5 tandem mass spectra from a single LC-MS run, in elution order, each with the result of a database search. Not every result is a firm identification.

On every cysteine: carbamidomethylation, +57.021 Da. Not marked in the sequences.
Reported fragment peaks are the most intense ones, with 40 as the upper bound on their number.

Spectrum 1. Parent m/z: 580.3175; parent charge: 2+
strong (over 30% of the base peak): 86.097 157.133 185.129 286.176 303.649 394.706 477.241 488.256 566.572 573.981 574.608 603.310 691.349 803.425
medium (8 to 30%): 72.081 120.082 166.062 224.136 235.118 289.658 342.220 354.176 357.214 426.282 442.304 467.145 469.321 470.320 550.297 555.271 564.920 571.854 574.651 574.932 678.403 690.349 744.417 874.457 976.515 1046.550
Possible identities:
1. LATALSLNNN[Deamidated]K | 0.40
2. LATALSLN[Deamidated]NNK | 0.30
3. LATALSLNN[Deamidated]NK | 0.25
The fragments leave the site open.
Measured neutral mass: 1158.620 Da
Identified fragments, taking the likeliest candidate:
603.310,y(5)
690.349,y(6)
803.425,y(7)
874.457,y(8)
488.256,y(9)++
1046.550,y(10)
185.129,b(2)
286.176,b(3)
357.214,b(4)
157.133,a(2)
86.097,L/I immonium

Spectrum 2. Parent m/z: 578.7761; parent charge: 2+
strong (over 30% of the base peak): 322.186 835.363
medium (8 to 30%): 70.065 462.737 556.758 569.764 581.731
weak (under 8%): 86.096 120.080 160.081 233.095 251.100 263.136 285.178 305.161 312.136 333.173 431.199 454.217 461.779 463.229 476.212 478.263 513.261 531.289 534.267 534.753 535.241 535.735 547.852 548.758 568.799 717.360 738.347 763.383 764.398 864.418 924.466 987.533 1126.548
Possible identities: unassigned
Measured neutral mass: 1155.538 Da

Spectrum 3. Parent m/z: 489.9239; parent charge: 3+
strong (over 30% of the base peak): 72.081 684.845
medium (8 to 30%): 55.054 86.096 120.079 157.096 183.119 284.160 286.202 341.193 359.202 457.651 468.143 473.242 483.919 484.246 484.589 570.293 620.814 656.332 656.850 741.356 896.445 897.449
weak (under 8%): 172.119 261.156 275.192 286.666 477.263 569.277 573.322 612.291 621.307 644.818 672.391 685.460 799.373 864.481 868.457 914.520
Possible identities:
1. VGATGEIFVVNSPR with a sodium ion in place of a proton (+21.982 Da) (unlocalised) | 0.90
Measured neutral mass: 1466.750 Da
Identified fragments:
359.202,y(3)
473.242,y(4)
570.293,y(10)++
620.814,y(11)++
656.332,y(12)++
684.845,y(13)++
157.096,b(2)
896.445,b(9)
341.193,y(3)-H2O
914.520,y(8)-NH3
483.919,p-H2O+++
484.246,p-NH3+++
72.081,V immonium
86.096,L/I immonium
120.079,F immonium
897.449,b(9) iso1

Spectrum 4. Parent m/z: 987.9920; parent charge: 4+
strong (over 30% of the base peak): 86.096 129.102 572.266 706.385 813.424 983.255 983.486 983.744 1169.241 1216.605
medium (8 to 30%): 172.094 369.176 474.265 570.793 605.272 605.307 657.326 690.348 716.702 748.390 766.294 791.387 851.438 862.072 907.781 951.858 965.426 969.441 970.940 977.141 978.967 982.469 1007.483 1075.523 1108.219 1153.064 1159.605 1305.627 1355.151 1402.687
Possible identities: unknown
Measured neutral mass: 3947.939 Da

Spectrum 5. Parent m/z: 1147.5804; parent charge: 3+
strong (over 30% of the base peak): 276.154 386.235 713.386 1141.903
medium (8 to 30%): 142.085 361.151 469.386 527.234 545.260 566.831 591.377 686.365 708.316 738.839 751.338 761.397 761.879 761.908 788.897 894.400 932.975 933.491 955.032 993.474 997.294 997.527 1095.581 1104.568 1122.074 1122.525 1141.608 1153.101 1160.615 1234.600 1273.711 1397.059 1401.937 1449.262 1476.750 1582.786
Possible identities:
1. MFGQELLFGRLDKDTLQN[Deamidated]VLQVWYGPDEK | 0.25
2. MFGQELLFGRLDKDTLQNVLQVWYGPDEK at M+1 | 0.25
3. MFGQELLFGRLDKDTLQ[Deamidated]NVLQVWYGPDEK | 0.15
4. MFGQ[Deamidated]ELLFGRLDKDTLQNVLQVWYGPDEK | 0.15
Measured neutral mass: 3439.719 Da
Identified fragments, taking the likeliest candidate:
276.154,y(2)
545.260,y(5)
708.316,y(6)
894.400,y(7)
993.474,y(8)
1234.600,y(10)
788.897,y(13)++
932.975,b(16)++
1160.615,b(20)++
1141.903,p-NH3+++

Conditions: The peptides come from proteins digested with trypsin. The technique used to fragment the peptides was CID.